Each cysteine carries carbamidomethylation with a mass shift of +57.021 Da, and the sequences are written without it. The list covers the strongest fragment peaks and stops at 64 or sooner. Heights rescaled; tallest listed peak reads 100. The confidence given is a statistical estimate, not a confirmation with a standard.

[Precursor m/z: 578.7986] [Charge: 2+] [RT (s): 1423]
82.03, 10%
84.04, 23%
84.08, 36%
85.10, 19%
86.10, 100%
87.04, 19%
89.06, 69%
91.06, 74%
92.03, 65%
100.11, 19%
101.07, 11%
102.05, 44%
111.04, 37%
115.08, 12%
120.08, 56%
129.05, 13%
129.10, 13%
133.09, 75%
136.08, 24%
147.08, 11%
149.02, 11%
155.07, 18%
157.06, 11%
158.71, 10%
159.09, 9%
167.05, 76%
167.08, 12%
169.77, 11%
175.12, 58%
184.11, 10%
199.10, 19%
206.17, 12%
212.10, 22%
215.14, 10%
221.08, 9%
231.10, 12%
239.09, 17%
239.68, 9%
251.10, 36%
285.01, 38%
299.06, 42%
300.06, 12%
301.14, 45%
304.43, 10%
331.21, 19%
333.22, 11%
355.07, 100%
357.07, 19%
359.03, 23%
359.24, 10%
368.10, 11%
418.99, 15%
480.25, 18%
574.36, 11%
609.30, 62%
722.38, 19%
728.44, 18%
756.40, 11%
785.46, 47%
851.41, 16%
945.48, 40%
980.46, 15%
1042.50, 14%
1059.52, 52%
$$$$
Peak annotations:
ion	m/z
immonium L/I	86.10
y(1)	175.12
a(2)	184.11
b(2)	212.10
y(3)	331.21
y(7)	728.44
y(8)	785.46
y(10)-NH3	1042.50
ID: PNCGGNLLGVR
Confidence: 95%
Elemental formula: C47H81N17O15S
Precursor error: +0.7 ppm
Cleavages seen: 5 of 10
Observed mass: 1155.583 Da

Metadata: Organism(s): Homo sapiens. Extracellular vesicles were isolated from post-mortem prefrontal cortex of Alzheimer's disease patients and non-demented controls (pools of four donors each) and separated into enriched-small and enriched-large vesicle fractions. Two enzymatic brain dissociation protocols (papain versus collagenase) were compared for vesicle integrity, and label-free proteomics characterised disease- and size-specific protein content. Equal vesicle numbers lysed in RIPA, reduced, alkylated and trypsin-digested by FASP, desalted on Evotips; Evosep One C18 15 SPD separation on Q Exactive, data-dependent top 10 HCD, label-free quantification with MaxQuant. Experimental condition: material: brain-derived extracellular vesicles (prefrontal cortex, post-mortem); clinical group: Alzheimer's disease; extract: enriched-small extracellular vesicles; brain dissociation enzyme: papain. The digesting enzyme was trypsin. Fragment spectra were generated by HCD and measured on Q Exactive.